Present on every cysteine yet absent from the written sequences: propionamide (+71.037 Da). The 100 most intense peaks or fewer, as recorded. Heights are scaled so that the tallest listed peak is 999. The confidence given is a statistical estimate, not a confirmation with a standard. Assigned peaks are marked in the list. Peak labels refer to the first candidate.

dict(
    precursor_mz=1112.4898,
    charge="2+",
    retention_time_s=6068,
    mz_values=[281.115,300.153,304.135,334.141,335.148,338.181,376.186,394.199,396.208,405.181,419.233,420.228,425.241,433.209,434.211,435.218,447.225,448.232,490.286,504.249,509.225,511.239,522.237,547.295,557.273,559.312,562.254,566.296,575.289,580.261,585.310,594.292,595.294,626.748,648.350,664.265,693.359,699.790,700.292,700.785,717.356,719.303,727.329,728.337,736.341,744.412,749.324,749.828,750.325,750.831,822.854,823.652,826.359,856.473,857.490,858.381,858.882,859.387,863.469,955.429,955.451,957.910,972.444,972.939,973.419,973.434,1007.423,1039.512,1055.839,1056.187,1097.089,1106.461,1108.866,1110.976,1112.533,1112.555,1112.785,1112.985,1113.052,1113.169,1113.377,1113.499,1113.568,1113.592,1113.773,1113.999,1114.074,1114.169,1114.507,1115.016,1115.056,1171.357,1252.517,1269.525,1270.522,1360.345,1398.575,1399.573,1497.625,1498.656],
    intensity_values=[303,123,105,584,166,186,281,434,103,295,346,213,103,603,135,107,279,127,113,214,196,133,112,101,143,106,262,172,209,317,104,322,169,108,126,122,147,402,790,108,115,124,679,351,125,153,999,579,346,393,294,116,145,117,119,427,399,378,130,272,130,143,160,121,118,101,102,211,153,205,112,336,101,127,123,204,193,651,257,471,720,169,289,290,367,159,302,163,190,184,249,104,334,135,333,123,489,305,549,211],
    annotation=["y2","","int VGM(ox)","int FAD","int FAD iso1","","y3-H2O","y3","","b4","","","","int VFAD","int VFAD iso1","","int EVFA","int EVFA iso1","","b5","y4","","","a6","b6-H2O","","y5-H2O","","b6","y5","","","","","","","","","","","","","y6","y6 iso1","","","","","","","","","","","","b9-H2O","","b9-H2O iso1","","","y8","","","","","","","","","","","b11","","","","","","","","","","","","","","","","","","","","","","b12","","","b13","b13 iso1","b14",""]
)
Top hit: TVGM(ox)VAGDEETYEVFADLFD [99%]
Modified residues: oxidation on M4; Formula: C98H142N20O37S; Calculated mass: 2222.9565 Da; Precursor mass error: +3.8 ppm; Explained intensity: 34%; Cleavages seen: 11 of 19; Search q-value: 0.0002; Source protein: Creatine kinase U-type, mitochondrial (CKMT1A, P12532); Location: 104-123; Protein's organism: Homo sapiens; Termini: one end was not made by the enzyme

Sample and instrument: Species of origin: Homo sapiens. Experimental condition: material: cerebral cortex; clinical group: chronic traumatic encephalopathy; extract: sarkosyl-insoluble fraction. Digest: trypsin. Mass spectrometer used: timsTOF Pro.